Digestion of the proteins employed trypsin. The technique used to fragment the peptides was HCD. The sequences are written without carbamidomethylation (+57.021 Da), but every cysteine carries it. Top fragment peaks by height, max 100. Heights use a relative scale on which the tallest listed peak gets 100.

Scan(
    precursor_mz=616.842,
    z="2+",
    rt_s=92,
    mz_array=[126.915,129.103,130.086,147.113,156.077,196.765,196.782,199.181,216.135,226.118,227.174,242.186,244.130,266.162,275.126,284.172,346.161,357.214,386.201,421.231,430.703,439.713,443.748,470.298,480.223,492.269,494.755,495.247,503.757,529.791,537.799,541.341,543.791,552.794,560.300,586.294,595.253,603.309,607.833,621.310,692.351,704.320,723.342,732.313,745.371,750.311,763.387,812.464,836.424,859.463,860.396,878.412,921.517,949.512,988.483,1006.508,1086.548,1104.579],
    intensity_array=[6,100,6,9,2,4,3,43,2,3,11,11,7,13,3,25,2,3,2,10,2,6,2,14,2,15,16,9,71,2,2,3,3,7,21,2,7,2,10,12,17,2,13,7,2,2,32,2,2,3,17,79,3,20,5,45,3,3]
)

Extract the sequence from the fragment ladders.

A precursor at m/z 616.842 with charge 2+ means a neutral mass of 1231.669 Da.

y series, C-terminal residue first, counted from water plus a proton (19.018):
y1 147.113: +128.095 = K
y2 284.172: +137.059 = H
y3 421.231: +137.059 = H
y4 492.269: +71.038 = A
y5 621.310: +129.041 = E
y6 692.351: +71.041 = A
y7 763.387: +71.036 = A
y8 878.412: +115.025 = D
y9 1006.508: +128.096 = K
Interval from the last y ion to the full peptide (MH+): 226.17 = possibly L/I + L/I

Starting from a proton (1.007), the b series reads from the N-terminus:
b2 227.174: +226.167 = possibly L/I + L/I
b4 470.298: +243.124 = a gap, perhaps D + K, or R + S
b5 541.341: +71.043 = A
b(n) 949.512: +408.171 = an unassigned stretch
The whole peptide (MH+ - H2O) lies 265.15 above the last b ion, matching a gap, perhaps H + K

These steps get as far as {226.167}KDAAEAHHK, leaving the gaps open.

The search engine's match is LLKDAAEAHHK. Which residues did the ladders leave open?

226.167 Da is LL, whose residues add up to 226.168.
The peptide's calculated mass is 1231.667 Da.

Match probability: 99%
Peak identities:
m/z 129.103: y1-H2O
m/z 130.086: y1-NH3
m/z 147.113: y1
m/z 199.181: a2
m/z 216.135: internal-KD-CO
m/z 227.174: b2
m/z 242.186: internal-LK
m/z 244.130: internal-KD
m/z 266.162: y2-H2O
m/z 275.126: internal-HH
m/z 284.172: y2
m/z 346.161: internal-AHH
m/z 357.214: internal-LKD
m/z 386.201: internal-KDAA
m/z 421.231: y3
m/z 430.703: y8-H2O²⁺
m/z 439.713: y8²⁺
m/z 470.298: b4
m/z 492.269: y4
m/z 494.755: y9-H2O²⁺
m/z 495.247: y9-NH3²⁺
m/z 503.757: y9²⁺
m/z 541.341: b5
m/z 543.791: b10²⁺
m/z 560.300: y10²⁺
m/z 607.833: prec-H2O²⁺
m/z 621.310: y5
m/z 692.351: y6
m/z 745.371: y7-H2O
m/z 763.387: y7
m/z 860.396: y8-H2O
m/z 878.412: y8
m/z 921.517: a9
m/z 949.512: b9
m/z 1006.508: y9